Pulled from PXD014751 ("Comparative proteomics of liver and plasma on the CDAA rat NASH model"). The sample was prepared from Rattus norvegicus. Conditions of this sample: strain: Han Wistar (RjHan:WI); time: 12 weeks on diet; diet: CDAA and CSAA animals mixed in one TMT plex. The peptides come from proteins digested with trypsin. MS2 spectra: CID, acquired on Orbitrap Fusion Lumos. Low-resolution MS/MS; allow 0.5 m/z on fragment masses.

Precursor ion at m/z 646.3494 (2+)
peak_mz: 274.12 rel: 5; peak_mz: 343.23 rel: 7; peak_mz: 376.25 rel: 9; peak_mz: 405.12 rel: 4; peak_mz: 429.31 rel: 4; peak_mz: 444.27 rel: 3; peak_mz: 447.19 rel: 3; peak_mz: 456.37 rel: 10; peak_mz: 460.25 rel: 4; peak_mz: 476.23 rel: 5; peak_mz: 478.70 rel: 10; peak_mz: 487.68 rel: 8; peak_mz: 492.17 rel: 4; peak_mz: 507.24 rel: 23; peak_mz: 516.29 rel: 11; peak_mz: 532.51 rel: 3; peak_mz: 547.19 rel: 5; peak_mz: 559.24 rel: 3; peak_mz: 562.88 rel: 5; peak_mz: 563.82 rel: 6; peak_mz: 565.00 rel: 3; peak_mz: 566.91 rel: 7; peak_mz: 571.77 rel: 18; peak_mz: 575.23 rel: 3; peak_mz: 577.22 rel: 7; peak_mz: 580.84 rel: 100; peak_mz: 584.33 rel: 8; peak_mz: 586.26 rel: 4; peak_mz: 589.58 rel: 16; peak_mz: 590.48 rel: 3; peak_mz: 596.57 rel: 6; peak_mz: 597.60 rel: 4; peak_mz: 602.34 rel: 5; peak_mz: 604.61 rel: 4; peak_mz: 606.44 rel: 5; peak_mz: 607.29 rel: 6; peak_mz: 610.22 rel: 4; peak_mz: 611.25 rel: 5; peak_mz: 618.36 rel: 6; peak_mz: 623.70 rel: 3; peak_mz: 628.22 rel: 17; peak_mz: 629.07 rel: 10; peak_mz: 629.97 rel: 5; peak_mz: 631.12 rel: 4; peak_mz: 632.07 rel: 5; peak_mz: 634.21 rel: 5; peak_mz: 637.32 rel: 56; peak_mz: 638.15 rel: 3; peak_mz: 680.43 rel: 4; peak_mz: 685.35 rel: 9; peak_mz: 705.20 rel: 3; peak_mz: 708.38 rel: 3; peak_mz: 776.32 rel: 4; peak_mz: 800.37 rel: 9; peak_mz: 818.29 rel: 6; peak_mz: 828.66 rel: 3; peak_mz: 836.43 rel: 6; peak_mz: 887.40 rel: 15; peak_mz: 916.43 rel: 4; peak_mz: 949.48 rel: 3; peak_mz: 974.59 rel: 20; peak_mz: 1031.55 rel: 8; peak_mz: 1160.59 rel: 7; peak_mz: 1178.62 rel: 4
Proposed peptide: [+229.1629]-IIGATDSSGEL (very strong)
Modified residues: a TMT 6/10/11-plex tag on the N-terminus; Chemical formula: C52[13C]4H95N12[15N]O21; Calculated monoisotopic mass: 1290.6870 Da; Matched intensity: 32%; Cleavages seen: 9 of 10; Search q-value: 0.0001; Observed mass: 1290.684 Da; Specificity: one end was not made by the enzyme
Peak annotations: 343.23 = b1; 405.12 = y4; 456.37 = b2; 492.17 = y5; 584.33 = b4; 607.29 = y6; 637.32 = precursor-H2O^2+; 685.35 = b5; 708.38 = y7; 800.37 = b6; 818.29 = y9-H2O; 836.43 = y9; 887.40 = b7; 949.48 = y10; 974.59 = b8; 1031.55 = b9; 1160.59 = b10